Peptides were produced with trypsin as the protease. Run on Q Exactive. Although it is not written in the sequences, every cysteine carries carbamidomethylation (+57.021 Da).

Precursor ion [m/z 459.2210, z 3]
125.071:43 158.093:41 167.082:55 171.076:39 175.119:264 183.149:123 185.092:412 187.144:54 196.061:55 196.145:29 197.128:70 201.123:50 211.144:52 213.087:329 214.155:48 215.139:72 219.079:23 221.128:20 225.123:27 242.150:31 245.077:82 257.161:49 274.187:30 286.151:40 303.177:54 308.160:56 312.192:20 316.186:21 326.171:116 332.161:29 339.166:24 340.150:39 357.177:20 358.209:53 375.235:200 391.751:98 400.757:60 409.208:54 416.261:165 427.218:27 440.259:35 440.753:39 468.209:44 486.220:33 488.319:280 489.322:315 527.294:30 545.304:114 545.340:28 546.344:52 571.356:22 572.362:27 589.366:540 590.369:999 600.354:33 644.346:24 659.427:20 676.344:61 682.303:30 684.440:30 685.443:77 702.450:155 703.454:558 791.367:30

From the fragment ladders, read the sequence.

Given a precursor m/z of 459.2210 and a charge of 3+, the neutral mass equals 1374.641 Da.

Beginning at water plus a proton (19.018), read the y ions from the C-terminus:
y1 175.119: +156.101 = R
y2 303.177: +128.058 = Q
y3 416.261: +113.084 = L/I
y4 545.304: +129.043 = E
y5 676.344: +131.040 = M
y6 791.367: +115.023 = D
End of the y ladder to MH+: 584.28 = a gap that this step does not resolve

The b ladder begins at 1.007 (a proton) and is read from the N-terminus:
b2 242.150: +241.143 = possibly L/I + Q (order not shown)
b3 357.177: +115.027 = D
b4 486.220: +129.043 = E

Across the two ladders, b 486.220 to the complement of y 791.367: 99.07 = V

These steps get as far as (241.143 Da)DEVDMELQR, leaving the gaps open. Read L as L or I.

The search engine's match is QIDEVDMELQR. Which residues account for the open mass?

QI weighs 241.143, for the gap of 241.143.
Total: 1374.645 Da calculated, 1374.641 Da from the precursor.

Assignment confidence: 0.99
Assigned peaks: y1-NH3 158.093; y1 175.119; a2 214.155; b2-NH3 225.123; b2 242.150; y2-NH3 286.151; y2 303.177; b3-H2O 339.166; b3-NH3 340.150; b3 357.177; y3 416.261; b4-H2O 468.209; b4 486.220; y4-H2O 527.294; y4 545.304; y5 676.344; b6-H2O 682.303; y6 791.367
Likely interfering peptide: DPLTITVR (2+, m/z 457.77): b2 213.087; y2 274.187; b3 326.171; y3 375.235; b4 427.218; y4 488.319; y5 589.366; y6 702.450